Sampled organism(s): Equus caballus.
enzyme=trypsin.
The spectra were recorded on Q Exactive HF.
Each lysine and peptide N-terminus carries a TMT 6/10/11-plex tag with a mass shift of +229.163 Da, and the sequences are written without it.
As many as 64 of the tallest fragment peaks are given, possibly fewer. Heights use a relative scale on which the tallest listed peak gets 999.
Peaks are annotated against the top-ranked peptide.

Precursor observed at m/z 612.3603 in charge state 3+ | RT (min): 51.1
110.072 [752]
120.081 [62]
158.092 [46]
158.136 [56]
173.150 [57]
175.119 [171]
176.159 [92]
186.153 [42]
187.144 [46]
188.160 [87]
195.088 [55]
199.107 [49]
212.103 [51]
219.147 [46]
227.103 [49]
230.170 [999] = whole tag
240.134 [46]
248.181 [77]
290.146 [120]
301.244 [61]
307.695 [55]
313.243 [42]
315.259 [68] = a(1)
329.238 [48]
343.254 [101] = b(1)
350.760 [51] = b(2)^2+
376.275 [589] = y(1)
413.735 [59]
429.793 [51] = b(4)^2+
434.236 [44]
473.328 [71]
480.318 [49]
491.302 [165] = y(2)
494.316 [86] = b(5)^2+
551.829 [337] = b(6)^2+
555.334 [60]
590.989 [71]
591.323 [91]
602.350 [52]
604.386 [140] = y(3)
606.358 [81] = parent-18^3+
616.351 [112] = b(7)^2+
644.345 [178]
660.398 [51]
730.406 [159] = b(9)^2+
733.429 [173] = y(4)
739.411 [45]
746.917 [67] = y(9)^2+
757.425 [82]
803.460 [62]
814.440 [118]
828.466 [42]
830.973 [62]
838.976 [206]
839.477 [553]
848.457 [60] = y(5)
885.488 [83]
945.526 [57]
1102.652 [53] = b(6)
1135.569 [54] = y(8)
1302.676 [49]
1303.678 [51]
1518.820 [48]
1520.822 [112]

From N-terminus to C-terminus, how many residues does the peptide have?
10 residues long.

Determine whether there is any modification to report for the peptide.
None.

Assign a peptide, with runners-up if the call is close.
{"LKGTEDELDK": "firm, 99%"}

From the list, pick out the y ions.
y1, y2, y3, y4, y5, y8 and y9.

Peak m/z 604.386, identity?
The ion y(3) gives the peak at m/z 604.386; it corresponds to the last 3 residues (LDK), charge 1+.